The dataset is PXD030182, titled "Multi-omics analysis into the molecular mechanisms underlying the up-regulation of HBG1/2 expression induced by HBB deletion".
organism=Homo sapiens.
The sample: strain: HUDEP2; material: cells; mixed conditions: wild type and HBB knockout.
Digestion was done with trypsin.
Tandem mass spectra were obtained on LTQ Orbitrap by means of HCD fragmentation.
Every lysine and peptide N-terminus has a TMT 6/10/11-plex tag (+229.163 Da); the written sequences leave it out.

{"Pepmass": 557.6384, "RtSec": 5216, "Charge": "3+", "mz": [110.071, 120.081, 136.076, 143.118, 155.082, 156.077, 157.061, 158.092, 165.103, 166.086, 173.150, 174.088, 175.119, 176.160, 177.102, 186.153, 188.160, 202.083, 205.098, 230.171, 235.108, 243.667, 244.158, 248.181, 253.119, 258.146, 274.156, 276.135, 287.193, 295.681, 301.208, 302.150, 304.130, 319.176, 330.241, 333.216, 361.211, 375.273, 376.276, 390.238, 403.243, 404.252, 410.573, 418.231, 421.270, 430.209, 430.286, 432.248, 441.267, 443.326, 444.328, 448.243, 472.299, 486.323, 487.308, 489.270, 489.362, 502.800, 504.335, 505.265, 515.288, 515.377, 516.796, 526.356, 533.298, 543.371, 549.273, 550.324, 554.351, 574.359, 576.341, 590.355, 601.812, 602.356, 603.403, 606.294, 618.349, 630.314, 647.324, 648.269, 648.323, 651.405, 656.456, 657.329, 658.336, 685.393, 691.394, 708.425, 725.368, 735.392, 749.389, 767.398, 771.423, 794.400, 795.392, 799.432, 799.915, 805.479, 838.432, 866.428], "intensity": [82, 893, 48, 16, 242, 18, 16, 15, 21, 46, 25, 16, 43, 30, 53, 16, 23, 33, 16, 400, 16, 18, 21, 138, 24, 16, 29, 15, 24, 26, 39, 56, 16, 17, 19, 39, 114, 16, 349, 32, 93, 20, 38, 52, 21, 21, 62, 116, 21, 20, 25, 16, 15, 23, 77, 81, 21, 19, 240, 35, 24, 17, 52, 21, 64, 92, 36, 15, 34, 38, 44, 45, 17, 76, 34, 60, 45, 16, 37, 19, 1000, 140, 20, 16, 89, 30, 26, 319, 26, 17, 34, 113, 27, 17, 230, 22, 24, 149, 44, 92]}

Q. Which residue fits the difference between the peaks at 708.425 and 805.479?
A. Here the gap is 97.054, a match for proline (P) with its residue mass of 97.053.

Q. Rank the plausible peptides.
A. MATDFAPGFQK
Assignment confidence: 0.99

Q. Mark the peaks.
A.
mz,ion
376.276,y1
504.335,y2
651.405,y3
708.425,y4
805.479,y5
403.243,y5^2+
361.211,b1
432.248,b2
533.298,b3
648.323,b4
795.392,b5
866.428,b6
486.323,y2-H2O
487.308,y2-NH3
244.158,y2-NH3^2+
691.394,y4-NH3
515.288,b3-H2O
630.314,b4-H2O
333.216,a1
404.252,a2
767.398,a5
838.432,a6
155.082,internal PG
177.102,internal GF-CO
205.098,internal GF
276.135,internal FQ
302.150,internal PGF
430.209,internal PGFQ
120.081,imm F
230.171,intact tag

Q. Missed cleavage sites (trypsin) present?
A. No.

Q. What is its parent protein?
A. Importin-5 (IPO5, O00410), residues 426 to 436.

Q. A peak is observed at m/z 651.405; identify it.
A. That's y3 at m/z 651.405, in other words the last 3 residues (FQK), charge 1+.

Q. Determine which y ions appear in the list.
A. y1, y2, y3, y4 and y5.